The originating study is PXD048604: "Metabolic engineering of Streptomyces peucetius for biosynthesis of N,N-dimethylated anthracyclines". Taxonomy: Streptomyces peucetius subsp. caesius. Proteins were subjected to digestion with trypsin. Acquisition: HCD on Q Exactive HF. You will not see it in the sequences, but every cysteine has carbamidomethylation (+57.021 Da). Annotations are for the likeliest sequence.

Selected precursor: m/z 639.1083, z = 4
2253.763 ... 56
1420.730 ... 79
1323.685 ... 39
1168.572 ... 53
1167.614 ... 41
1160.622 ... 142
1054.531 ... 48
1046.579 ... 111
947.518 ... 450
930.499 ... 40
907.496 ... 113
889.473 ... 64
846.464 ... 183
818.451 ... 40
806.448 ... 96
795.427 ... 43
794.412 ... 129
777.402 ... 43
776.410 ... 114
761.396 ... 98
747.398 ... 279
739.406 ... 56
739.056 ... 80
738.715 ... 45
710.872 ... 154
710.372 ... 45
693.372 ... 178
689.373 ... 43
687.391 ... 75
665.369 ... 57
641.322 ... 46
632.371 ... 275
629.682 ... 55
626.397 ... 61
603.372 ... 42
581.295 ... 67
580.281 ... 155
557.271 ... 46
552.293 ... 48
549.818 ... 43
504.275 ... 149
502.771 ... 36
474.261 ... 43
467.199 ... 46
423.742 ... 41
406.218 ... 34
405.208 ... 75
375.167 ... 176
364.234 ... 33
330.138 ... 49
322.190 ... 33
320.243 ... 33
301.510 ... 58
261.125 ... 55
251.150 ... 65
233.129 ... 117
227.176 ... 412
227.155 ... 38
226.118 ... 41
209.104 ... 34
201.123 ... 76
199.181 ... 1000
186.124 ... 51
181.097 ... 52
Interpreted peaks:
199.18 → a2
201.12 → internal IS
209.10 → internal AH
227.18 → b2
233.13 → internal PY-CO
251.15 → internal HL
261.13 → internal PY
330.14 → internal SGNA
364.23 → internal HLI
375.17 → internal PYN
405.21 → y3
423.74 → y7 2+
474.26 → y8 2+
504.28 → y4
632.37 → y5
710.87 → y12 2+
738.72 → y20 3+
747.40 → y6
761.40 → y13 2+
776.41 → y21 3+
795.43 → b15-NH3 2+
806.45 → b8
846.46 → y7
930.50 → y8-NH3
947.52 → y8
1046.58 → y9
1160.62 → y10
1323.69 → y11
1420.73 → y12
ID: LLISGNAHLITPYNVTVDKVTER
ID confidence: fair, 70%
Lower-ranked matches: LLISGNAHIITPYNVTVDKVTER - speculative, 25%
The I/L forms fit the peaks equally well.
Precursor neutral mass: 2552.404 Da